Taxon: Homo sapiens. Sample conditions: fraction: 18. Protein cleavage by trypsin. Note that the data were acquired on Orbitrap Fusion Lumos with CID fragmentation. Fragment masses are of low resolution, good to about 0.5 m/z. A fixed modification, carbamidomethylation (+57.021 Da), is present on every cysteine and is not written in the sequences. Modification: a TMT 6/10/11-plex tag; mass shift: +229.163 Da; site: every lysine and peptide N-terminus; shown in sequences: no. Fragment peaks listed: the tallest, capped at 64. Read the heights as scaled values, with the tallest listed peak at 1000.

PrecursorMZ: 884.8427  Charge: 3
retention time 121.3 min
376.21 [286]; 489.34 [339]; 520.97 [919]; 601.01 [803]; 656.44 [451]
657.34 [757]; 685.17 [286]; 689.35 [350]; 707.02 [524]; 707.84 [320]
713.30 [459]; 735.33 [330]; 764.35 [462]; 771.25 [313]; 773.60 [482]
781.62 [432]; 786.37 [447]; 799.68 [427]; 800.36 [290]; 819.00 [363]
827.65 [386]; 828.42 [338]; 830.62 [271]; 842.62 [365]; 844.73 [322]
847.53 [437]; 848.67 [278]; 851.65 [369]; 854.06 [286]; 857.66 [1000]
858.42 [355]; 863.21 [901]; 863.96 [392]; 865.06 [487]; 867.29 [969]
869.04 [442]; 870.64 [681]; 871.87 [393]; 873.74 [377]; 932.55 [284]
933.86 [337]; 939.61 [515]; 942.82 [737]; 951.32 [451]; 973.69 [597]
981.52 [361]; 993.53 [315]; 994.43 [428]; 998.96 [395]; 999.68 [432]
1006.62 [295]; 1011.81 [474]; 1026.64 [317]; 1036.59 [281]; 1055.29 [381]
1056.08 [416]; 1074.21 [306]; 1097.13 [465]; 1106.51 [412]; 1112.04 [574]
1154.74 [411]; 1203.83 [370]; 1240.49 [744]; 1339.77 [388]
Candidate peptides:
1) KQLPDCIVGEDGLILTPLGR, 0.99
PTMs: only the fixed ones
Chemical formula: C112[13C]8H204N28[15N]2O34S
Precursor error: -0.9 ppm
Bonds covered: 11 of 19
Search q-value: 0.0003
Order not shown by the fragments: K1-D5, G9-E10, G12-L13, L18-R20
Explained peaks:
mz,ion
520.97,b_5++
601.01,b_6++
656.44,y_6
707.02,b_8++
800.36,b_10++
857.66,b_11++
939.61,y_9
942.82,b_13++
998.96,b_14++
1036.59,y_10-H2O
1056.08,b_15++
1106.51,b_16++
1154.74,b_17++
1339.77,y_13